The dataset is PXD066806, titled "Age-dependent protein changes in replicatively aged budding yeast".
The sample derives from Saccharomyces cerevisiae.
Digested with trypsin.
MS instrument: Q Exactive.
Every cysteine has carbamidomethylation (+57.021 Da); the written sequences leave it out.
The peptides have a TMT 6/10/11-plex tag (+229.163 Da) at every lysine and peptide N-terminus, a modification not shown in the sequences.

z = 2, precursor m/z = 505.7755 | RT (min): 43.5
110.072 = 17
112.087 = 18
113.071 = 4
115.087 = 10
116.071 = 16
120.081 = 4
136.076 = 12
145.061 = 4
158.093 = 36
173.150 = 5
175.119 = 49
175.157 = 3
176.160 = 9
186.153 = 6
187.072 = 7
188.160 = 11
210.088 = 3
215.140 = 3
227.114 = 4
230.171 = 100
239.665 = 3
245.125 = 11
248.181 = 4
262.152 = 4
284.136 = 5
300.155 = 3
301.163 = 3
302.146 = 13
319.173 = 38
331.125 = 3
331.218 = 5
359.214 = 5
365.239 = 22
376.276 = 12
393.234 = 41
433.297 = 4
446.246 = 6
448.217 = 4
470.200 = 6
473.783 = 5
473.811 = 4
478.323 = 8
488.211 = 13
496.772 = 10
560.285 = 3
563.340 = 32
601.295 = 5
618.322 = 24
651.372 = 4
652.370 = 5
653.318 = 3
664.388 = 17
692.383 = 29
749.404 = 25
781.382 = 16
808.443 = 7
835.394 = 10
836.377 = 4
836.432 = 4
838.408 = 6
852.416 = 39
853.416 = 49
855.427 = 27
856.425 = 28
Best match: YIGEGSR (confidence 95%)
Molecular formula: C41[13C]4H72N11[15N]O14 | Theoretical neutral mass: 1009.5395 Da | Precursor mass error: -3.1 ppm | Share of listed intensity explained: 61% | Bonds covered: 5 of 6 | Protein: 26S proteasome regulatory subunit 8 homolog (RPT6, Q01939) | Residues the ladder does not order: I2-G3
Ion assignments:
y1: 175.119
y2: 262.152
y3: 319.173
y4: 448.217
y6: 618.322
b1: 393.234
b3: 563.340
b4: 692.383
b5: 749.404
b6: 836.432
y1-NH3: 158.093
y2-NH3: 245.125
y3-H2O: 301.163
y3-NH3: 302.146
y5-NH3: 488.211
y6-NH3: 601.295
a1: 365.239
a2: 478.323
a4: 664.388
a6: 808.443
p-H2O++: 496.772
internal-GS: 145.061
internal-GE: 187.072
internal-IGE: 300.155
internal-GEGS: 331.125
immonium R-NH3: 112.087
immonium Y: 136.076
whole tag: 230.171